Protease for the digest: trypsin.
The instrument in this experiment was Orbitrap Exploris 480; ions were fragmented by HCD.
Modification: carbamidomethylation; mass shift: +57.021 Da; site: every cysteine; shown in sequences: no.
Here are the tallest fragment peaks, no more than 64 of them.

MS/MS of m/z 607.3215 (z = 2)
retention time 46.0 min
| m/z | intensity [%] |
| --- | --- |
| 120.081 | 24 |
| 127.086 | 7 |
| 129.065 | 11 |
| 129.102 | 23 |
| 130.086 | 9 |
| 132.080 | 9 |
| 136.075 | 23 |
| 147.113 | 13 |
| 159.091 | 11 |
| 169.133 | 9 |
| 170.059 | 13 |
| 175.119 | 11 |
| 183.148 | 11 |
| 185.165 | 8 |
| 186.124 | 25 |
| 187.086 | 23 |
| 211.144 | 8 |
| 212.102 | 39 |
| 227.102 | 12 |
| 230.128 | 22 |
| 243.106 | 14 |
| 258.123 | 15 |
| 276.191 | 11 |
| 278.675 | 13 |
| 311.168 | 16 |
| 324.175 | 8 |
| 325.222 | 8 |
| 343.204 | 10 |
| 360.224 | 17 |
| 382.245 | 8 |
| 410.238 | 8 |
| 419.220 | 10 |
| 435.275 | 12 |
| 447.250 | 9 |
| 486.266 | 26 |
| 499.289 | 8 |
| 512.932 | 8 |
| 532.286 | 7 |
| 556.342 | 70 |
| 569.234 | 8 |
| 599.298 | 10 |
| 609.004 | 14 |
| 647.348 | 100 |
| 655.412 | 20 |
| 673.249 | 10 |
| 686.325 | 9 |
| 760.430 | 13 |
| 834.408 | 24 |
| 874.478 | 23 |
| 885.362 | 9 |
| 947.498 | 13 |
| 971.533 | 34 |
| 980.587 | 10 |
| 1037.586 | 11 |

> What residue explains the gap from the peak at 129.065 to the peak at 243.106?
Observed 114.041, residue mass 114.043, matched to asparagine (N).

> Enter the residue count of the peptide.
It has 11 residues.

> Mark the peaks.
647.35 = y5 | 971.53 = y8 | 486.27 = y8^2 | 120.08 = immonium F | 874.48 = y7 | 243.11 = b3 | 760.43 = y6 | 435.28 = y3 | 129.07 = b2 | 175.12 = y1 | 324.18 = y5^2 | 532.29 = y4-H2O

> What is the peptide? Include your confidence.
AGNPNIPDLFR
P(correct): 0.99

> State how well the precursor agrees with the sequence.
+2.7 ppm, based on a calculated m/z of 607.3198.

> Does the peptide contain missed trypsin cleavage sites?
None present.

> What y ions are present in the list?
y1, y3, y5, y6, y7 and y8.

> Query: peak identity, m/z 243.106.
It is b3 at m/z 243.106: the first 3 residues (AGN), charge 1+.